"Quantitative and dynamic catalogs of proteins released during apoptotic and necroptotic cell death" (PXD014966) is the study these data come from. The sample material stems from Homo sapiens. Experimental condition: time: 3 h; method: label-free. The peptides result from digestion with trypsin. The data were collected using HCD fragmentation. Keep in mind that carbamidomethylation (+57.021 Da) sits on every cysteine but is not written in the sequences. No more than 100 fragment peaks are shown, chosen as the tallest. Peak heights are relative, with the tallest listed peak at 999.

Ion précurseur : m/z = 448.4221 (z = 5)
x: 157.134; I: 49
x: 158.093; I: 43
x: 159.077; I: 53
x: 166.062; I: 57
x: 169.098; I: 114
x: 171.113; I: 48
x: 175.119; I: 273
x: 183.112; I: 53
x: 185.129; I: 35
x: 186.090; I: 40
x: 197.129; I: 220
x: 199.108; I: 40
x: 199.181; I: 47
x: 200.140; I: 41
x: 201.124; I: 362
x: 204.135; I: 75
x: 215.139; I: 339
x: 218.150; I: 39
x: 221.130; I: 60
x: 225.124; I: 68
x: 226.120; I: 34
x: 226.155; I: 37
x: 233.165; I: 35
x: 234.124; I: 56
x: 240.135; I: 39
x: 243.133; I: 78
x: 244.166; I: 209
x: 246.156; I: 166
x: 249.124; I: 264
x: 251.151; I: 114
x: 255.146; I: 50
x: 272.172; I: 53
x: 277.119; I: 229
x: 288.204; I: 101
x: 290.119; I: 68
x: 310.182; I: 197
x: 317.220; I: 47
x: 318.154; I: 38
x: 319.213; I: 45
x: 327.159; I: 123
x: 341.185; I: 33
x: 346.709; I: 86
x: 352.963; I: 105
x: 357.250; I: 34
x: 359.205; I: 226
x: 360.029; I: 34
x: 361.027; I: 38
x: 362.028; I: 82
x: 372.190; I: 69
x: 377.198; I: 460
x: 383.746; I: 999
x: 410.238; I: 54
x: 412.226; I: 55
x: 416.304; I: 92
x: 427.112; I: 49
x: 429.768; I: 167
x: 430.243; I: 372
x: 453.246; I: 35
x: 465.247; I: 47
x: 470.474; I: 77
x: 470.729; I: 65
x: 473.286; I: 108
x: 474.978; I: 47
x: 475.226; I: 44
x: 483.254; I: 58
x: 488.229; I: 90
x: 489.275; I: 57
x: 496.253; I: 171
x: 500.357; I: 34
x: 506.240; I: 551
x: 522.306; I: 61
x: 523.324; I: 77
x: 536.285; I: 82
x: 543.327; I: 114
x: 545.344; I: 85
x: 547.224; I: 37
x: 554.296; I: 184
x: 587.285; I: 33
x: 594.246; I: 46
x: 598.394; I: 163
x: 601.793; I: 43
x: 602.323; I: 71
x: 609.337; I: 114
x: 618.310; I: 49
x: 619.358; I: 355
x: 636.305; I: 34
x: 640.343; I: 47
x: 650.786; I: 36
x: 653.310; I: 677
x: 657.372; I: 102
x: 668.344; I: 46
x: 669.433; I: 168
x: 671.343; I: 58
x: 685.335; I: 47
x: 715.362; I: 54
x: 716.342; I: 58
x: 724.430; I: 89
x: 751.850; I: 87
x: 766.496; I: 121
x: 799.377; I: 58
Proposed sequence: DLIHTGVANDHEEDFELRK (probable, 90%)
PTMs: none
Chemical formula: C96H148N28O34
Mass error: +1.3 ppm
Backbone bonds with an ion: 8 of 18
From protein: Transportin-3 (TNPO3, Q9Y5L0)
Protein positions: 801-819
Protein's organism: Homo sapiens
Precursor neutral mass: 2237.074 Da
Identified fragments:
200.140 y3-NH3++
201.124 a2
240.135 b4++
346.709 y5++
416.304 y3
545.344 y4
587.285 b11++
601.793 y9++
650.786 y10-NH3++
716.342 b13++
751.850 y12++
Likely interfering peptide: GAPALQLPK, charge 2, m/z 447.77; its peaks: b3 226.120, y2 244.166, y3 357.250, b5 410.238, y5 598.394, y6 669.433